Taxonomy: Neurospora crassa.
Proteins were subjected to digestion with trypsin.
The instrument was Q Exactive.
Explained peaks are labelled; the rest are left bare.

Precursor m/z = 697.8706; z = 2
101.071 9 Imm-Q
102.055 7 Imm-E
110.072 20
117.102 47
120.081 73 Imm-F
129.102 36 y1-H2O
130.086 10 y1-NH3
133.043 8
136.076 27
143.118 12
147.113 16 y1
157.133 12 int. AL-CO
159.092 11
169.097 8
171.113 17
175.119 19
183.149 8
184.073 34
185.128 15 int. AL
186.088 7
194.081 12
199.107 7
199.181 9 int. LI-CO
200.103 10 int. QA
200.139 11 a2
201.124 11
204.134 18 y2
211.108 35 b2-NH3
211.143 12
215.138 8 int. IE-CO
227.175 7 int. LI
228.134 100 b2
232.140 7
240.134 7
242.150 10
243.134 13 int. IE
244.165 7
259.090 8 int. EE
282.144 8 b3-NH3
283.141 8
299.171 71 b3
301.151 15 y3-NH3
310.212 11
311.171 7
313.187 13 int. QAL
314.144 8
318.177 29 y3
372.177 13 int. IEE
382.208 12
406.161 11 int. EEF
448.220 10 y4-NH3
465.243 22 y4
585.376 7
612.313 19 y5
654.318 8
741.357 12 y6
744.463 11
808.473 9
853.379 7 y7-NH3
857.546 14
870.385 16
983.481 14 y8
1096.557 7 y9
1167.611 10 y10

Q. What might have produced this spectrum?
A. VQALIEEFFNGK (prob. 99%)

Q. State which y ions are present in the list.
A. y1, y2, y3, y4, y5, y6, y8, y9 and y10.

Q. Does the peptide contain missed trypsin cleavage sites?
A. Zero.

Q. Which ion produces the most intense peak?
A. m/z 228.134, ion b2, the first 2 residues (VQ), charge 1+.

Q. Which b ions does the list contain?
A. b2 and b3.